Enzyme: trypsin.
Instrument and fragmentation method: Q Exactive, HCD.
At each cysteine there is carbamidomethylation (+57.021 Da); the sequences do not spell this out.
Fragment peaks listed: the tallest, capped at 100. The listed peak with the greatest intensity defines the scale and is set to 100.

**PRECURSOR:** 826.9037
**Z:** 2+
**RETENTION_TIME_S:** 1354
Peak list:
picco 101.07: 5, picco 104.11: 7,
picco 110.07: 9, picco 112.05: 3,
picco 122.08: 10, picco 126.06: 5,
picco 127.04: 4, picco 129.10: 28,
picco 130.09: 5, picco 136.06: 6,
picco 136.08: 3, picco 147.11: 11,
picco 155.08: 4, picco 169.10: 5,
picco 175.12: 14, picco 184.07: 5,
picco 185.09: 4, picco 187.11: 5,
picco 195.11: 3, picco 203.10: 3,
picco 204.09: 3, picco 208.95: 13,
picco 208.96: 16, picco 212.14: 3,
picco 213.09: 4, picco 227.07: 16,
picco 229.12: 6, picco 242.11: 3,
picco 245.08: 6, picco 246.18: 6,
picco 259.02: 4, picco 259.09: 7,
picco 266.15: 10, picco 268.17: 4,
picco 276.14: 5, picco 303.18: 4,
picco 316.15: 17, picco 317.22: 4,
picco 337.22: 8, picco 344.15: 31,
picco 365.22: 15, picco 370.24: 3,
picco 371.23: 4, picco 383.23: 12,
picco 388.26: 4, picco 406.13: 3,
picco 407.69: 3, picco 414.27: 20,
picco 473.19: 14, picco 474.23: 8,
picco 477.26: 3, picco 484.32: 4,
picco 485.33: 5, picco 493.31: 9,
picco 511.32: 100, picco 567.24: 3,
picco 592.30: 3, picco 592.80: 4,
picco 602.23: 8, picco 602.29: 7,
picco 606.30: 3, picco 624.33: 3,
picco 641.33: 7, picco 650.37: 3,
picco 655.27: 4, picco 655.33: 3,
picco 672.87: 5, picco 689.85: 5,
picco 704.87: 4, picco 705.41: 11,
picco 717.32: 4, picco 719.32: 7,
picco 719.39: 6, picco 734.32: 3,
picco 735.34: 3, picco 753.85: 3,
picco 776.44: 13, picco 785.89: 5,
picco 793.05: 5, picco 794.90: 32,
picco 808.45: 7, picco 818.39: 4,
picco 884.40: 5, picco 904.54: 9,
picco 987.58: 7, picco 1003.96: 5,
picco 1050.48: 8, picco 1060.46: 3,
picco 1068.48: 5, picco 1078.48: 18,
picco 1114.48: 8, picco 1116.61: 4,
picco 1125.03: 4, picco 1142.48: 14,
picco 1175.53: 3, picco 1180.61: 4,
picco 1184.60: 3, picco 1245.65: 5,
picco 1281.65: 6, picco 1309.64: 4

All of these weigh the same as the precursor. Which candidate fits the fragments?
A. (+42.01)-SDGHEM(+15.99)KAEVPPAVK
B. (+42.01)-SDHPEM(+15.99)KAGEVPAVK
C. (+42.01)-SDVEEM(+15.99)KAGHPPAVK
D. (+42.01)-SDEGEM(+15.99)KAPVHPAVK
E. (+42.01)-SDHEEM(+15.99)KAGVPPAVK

C: (+42.01)-SDVEEM(+15.99)KAGHPPAVK. b and y ions matched in the spectrum: 9 for A, 7 for B, 17 for C, 7 for D and 9 for E.

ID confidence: 99%
Fragment ions:
110.07 → imm H
129.10 → y1-H2O+
130.09 → y1-NH3+
147.11 → y1+
227.07 → b2-H2O+
245.08 → b2+
246.18 → y2+
266.15 → internal PPA
268.17 → internal PAV
316.15 → a3+
317.22 → y3+
344.15 → b3+
365.22 → internal PPAV
406.13 → internal EEM(+15.99)
414.27 → y4+
473.19 → b4+
511.32 → y5+
602.23 → b5+
655.33 → y12++
672.87 → y13-CH4SO++
704.87 → y13++
705.41 → y7+
753.85 → b14++
776.44 → y8+
794.90 → prec-CH4SO++
818.39 → prec-NH3++
884.40 → b8-CH4SO+
904.54 → y9+
987.58 → y10-CH4SO+
1078.48 → b10-CH4SO+
1114.48 → a10+
1116.61 → y11-CH4SO+
1142.48 → b10+
1175.53 → b11-CH4SO+
1180.61 → y11+